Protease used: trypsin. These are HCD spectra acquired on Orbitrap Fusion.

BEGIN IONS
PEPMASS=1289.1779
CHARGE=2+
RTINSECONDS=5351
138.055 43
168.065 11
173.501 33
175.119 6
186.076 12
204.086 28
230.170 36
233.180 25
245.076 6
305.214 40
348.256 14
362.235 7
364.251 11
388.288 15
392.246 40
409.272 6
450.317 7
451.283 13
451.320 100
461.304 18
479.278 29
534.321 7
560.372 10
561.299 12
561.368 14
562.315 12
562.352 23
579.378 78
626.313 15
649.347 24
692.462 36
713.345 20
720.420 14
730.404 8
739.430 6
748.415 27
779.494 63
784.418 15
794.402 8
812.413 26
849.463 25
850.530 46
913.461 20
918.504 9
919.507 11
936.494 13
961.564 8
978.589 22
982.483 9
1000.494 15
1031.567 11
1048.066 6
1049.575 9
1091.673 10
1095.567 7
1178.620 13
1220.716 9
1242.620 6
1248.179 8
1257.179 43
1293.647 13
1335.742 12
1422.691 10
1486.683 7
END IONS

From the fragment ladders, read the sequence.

Taking the precursor at m/z 1289.1779 with its charge of 2+, we get a neutral mass of 2576.341 Da.

The y-ion series, read from the C-terminus, with a start of 19.018 (water plus a proton):
y1 451.320: +432.302 = K(+304.21)
y2 579.378: +128.058 = Q
y3 692.462: +113.084 = L/I
y4 779.494: +87.032 = S
y5 850.530: +71.036 = A
y6 978.589: +128.059 = Q
y7 1091.673: +113.084 = L/I
y8 1220.716: +129.043 = E
y9 1335.742: +115.026 = D
From the final y ion to the whole peptide (MH+): 1241.61 = a gap that this step does not resolve

b series, N-terminal end first, starting from the mass of a proton (1.007):
b1 392.246: +391.239 = S with the terminal +304.21
b2 479.278: +87.032 = S
b3 626.313: +147.035 = M(+15.99)
b4 713.345: +87.032 = S
b5 812.413: +99.068 = V
b6 913.461: +101.048 = T
b7 1000.494: +87.033 = S
b9 1242.620: +242.126 = a gap that could be E + L/I
b11 1486.683: +244.063 = a gap that could be D + E

What the steps support is (tmtpro)-SSM(ox)SVTS[242.126]DELQASLQK(tmtpro); they leave the rest open. L is written for L/I.

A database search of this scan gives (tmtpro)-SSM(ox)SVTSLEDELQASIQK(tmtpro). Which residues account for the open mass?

242.126: LE, 242.127 by calculation
Its calculated mass is 2576.350 Da, and the precursor gives 2576.341.

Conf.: 0.99
Matched peaks:
245.076 internal-ED
305.214 whole tag
364.251 a1
392.246 b1
451.283 a2
451.320 y1
479.278 b2
561.368 y2-H2O
562.315 b3-CH4SO
562.352 y2-NH3
579.378 y2
626.313 b3
649.347 b4-CH4SO
692.462 y3
713.345 b4
748.415 b5-CH4SO
779.494 y4
784.418 a5
794.402 b5-H2O
812.413 b5
849.463 b6-CH4SO
850.530 y5
913.461 b6
936.494 b7-CH4SO
961.564 y6-NH3
978.589 y6
982.483 b7-H2O
1000.494 b7
1049.575 b8-CH4SO
1091.673 y7
1095.567 b8-H2O
1178.620 b9-CH4SO
1220.716 y8
1242.620 b9
1257.179 precursor-CH4SO++
1293.647 b10-CH4SO
1335.742 y9
1422.691 b11-CH4SO
1486.683 b11